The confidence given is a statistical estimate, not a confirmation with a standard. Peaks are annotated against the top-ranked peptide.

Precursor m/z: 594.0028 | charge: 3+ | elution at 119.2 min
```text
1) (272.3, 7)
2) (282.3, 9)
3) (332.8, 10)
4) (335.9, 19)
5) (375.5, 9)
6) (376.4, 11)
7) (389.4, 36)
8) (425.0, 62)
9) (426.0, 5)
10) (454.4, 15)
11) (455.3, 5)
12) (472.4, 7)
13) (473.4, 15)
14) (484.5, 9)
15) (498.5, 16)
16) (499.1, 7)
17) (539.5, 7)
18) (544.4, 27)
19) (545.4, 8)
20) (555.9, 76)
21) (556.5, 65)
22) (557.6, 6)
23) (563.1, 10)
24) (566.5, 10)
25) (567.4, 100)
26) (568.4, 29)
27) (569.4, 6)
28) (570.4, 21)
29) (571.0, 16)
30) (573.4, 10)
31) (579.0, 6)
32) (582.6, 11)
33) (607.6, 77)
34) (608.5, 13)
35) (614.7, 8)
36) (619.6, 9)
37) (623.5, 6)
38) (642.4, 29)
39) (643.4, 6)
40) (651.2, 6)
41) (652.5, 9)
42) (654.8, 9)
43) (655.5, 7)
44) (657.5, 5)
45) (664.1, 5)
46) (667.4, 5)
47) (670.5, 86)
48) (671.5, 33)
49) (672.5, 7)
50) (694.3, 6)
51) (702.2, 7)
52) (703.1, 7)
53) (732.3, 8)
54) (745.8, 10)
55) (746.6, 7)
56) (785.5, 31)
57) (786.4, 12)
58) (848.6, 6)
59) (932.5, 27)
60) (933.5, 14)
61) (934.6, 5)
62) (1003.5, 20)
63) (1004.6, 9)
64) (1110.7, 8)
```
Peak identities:
ion	m/z
y2	272.3
y4	472.4
y5	573.4
y6	670.5
y6++	335.9
y7	785.5
y8	932.5
y9	1003.5
y11++	607.6
y12++	664.1
b2	454.4
b3	567.4
b4++	332.8
b5++	389.4
b6	848.6
b6++	425.0
b7++	498.5
b8	1110.7
b8++	555.9
y6-H2O	652.5
b10++ or y12-H2O++	654.8
b3 iso1	568.4
y6 iso1	671.5
y7 iso1	786.4
y8 iso1	933.5
y9 iso1	1004.6
Best candidate: [TMT6plex]-SHIPLAFDPTSIPR - secure, 99%
Formula: C79[13C]4H131N20[15N]O22; Theoretical neutral mass: 1778.9882 Da; Mass error: -0.9 ppm; Share of listed intensity explained: 64%; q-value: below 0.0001; Protein: Nuclear receptor corepressor 2 (NCOR2, Q9Y618); Protein positions: 1626-1639; Organism: Homo sapiens; Measured neutral mass: 1778.987 Da; Residues the ladder does not order: S1-H2, S11-I12, P13-R14

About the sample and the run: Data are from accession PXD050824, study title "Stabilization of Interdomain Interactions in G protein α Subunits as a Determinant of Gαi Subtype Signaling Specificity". Taxonomy: Homo sapiens. Protease: trypsin. Which instrument and fragmentation? Orbitrap Fusion and CID. Expect fragment mass errors of up to 0.5 m/z.